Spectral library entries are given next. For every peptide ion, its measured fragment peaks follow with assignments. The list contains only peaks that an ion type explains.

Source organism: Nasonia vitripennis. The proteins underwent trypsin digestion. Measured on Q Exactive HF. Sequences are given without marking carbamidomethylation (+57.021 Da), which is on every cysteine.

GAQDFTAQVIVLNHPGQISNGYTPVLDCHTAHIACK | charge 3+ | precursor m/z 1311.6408
307.142 (15) [y2]  372.151 (40) [b4]  378.179 (26) [y3]  519.219 (24) [b5]
602.252 (18) [b6-H2O]  620.267 (28) [b6]  628.322 (24) [y5]  673.292 (32) [b7-H2O]
691.302 (31) [b7]  699.357 (18) [y6]  761.367 (43) [y13++]  800.403 (23) [y7]
801.352 (16) [b8-H2O]  811.886 (18) [y14++]  819.368 (26) [b8]  900.420 (27) [b9-H2O]
901.411 (19) [b9-NH3]  918.431 (56) [b9]  1031.514 (35) [b10]  1097.497 (81) [y9]
1130.596 (20) [b11]  1211.584 (20) [y22-NH3++]  1212.522 (33) [y10]  1220.084 (77) [y22++]
1288.612 (28) [y23++]  1325.614 (36) [y11]  1345.638 (37) [y24++]  1393.668 (19) [y25-NH3++]
1402.190 (50) [y25++]  1424.673 (17) [y12]  1451.700 (65) [y26++]  1494.778 (39) [b14]
1499.726 (33) [y27-NH3++]  1508.240 (97) [y27++]  1521.734 (100) [y13]  1557.773 (53) [y28++]
1613.285 (36) [y29-NH3++]  1621.798 (45) [y29++]  1648.813 (18) [b16]  1657.316 (66) [y30++]
1707.832 (60) [y31++]  1838.875 (21) [y33++]  1842.850 (18) [y16]  2043.927 (19) [y18]
2439.145 (32) [y22]
Reliability: 0.99

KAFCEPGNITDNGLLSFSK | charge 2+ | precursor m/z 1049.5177
147.112 (20) [y1]  200.138 (10) [b2]  228.134 (9) [internal NI]  234.145 (23) [y2]
308.105 (9) [internal FC]  347.206 (9) [b3]  381.211 (13) [y3]  437.148 (12) [internal FCE]
468.246 (36) [y4]  507.240 (8) [b4]  581.328 (22) [y5]  608.283 (11) [b11-H2O++]
619.255 (12) [b5-NH3]  636.278 (46) [b5]  702.812 (14) [b13++]  703.314 (14) [b13++ 13C]
751.428 (12) [y7]  865.485 (29) [y8]  904.396 (8) [b8]  985.487 (10) [y18++]
1017.487 (17) [b9]  1040.524 (17) [precursor-H2O++]  1041.001 (33) [precursor-NH3++]  1064.516 (9) [y10-NH3]
1081.550 (23) [y10]  1194.618 (10) [y11]  1233.560 (13) [b11]  1444.718 (5) [y14-H2O]
1445.710 (12) [y14-NH3]  1462.752 (100) [y14]  1517.705 (12) [b14]  1591.802 (9) [y15]
1592.806 (11) [y15 13C]  1630.782 (14) [b15]  1751.828 (8) [y16]
Reliability: 0.99

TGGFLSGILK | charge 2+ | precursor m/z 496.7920
74.061 (46) [a1]  84.081 (25) [immonium K-NH3]  86.097 (100) [immonium L/I]  87.056 (5) [internal GG-CO]
115.050 (5) [internal GG]  120.081 (53) [immonium F]  129.102 (30) [y1-H2O]  130.086 (15) [y1-NH3]
131.081 (33) [a2]  147.112 (31) [y1]  159.076 (61) [b2]  177.102 (12) [internal GF-CO]
198.087 (5) [b3-H2O]  201.123 (6) [internal LS]  205.096 (4) [internal GF]  216.097 (35) [b3]
233.164 (7) [internal FL-CO]  242.186 (4) [y2-H2O]  258.144 (9) [internal LSG]  260.197 (23) [y2]
261.157 (11) [internal FL]  262.118 (5) [internal GGF]  335.171 (16) [a4]  363.165 (6) [b4]
371.228 (7) [internal LSGI]  389.243 (2) [y7++]  430.304 (10) [y4]  487.782 (5) [precursor-H2O++]
517.334 (40) [y5]  630.417 (43) [y6]  777.490 (10) [y7]  834.506 (26) [y8]
891.528 (17) [y9]
Reliability: 0.99

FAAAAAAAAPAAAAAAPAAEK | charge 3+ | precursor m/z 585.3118
129.102 (15) [y1-H2O]  141.102 (23) [internal AP-CO]  143.081 (24) [internal AA]  147.112 (8) [y1]
169.097 (55) [internal AP]  191.117 (24) [a2]  214.118 (31) [internal AAA]  219.112 (34) [b2]
240.133 (63) [internal AAP]  258.143 (10) [y5++]  285.154 (30) [internal AAAA]  290.149 (26) [b3]
311.170 (37) [internal AAAP]  347.190 (17) [y3]  356.190 (28) [y8-NH3++]  361.186 (21) [b4]
369.175 (18) [internal PAAE]  382.209 (26) [internal PAAAA]  427.227 (27) [y10-NH3++]  432.223 (20) [b5]
453.244 (29) [internal PAAAAA]  503.258 (28) [b6]  515.280 (100) [y5]  519.782 (21) [y12++]
574.297 (40) [b7]  645.334 (42) [b8]  657.354 (73) [y7]  716.371 (42) [b9]
728.392 (64) [y8]  799.426 (46) [y9]  870.464 (35) [y10]  884.463 (13) [b11]
941.501 (12) [y11]  1038.551 (37) [y12]
Reliability: 0.99

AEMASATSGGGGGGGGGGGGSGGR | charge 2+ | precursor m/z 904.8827
159.076 (2) [internal AS]  173.092 (10) [a2]  201.086 (31) [b2]  203.085 (5) [internal MA]
289.162 (10) [y3]  290.116 (5) [internal MAS]  314.117 (2) [b3-H2O]  332.127 (41) [b3]
375.168 (5) [a4]  376.193 (5) [y4]  403.165 (16) [b4]  433.212 (6) [y5]
462.198 (3) [a5]  472.186 (20) [b5-H2O]  490.194 (7) [b5]  543.223 (14) [b6-H2O]
547.256 (7) [y7]  561.231 (9) [b6]  604.277 (8) [y8]  624.767 (4) [y18++]
644.269 (10) [b7-H2O]  661.296 (11) [y9]  662.287 (8) [b7]  695.290 (2) [y20-NH3++]
703.803 (2) [y20++]  718.321 (11) [y10]  731.296 (4) [b8-H2O]  775.342 (15) [y11]
795.834 (2) [y22-H2O++]  832.367 (18) [y12]  889.387 (26) [y13]  895.874 (3) [precursor-H2O++]
896.375 (5) [precursor-NH3++]  946.406 (32) [y14]  1003.428 (39) [y15]  1042.427 (3) [y16-H2O]
1060.449 (83) [y16]  1129.469 (7) [y17-H2O]  1147.482 (100) [y17]  1230.510 (6) [y18-H2O]
1248.529 (90) [y18]  1301.545 (5) [y19-H2O]  1319.569 (41) [y19]  1388.577 (8) [y20-H2O]
1406.599 (45) [y20]  1477.622 (13) [y21]  1608.663 (2) [y22]
Reliability: 0.99

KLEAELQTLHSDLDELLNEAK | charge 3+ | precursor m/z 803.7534
199.180 (35) [internal LL-CO]  201.122 (38) [y2-NH3]  215.138 (44) [internal TL]  218.150 (52) [y2]
223.155 (30) [internal LH-CO]  227.175 (34) [internal LL]  228.134 (36) [internal LN]  242.186 (25) [b2]
243.133 (31) [internal LE]  244.091 (27) [internal NE]  251.150 (54) [internal LH]  329.182 (27) [y3-H2O]
344.145 (58) [internal DLD]  461.234 (38) [y4]  683.348 (35) [b12++]  692.339 (56) [y12++]
797.407 (38) [b14++]  798.083 (75) [precursor-NH3+++]  816.452 (46) [y7]  854.441 (26) [y15-H2O++]
861.931 (46) [b15++]  913.499 (27) [b8]  918.459 (79) [b16++]  931.485 (46) [y8]
966.493 (31) [b17-NH3++]  975.504 (34) [y17-H2O++]  984.511 (40) [y17++]  1020.014 (47) [y18++]
1026.584 (56) [b9]  1044.561 (35) [y9]  1075.529 (31) [y19-H2O++]  1084.539 (95) [y19++]
1087.566 (35) [b19-H2O++]  1141.087 (63) [y20++]  1159.588 (38) [y10]  1246.615 (100) [y11]
1383.678 (70) [y12]
Reliability: 0.99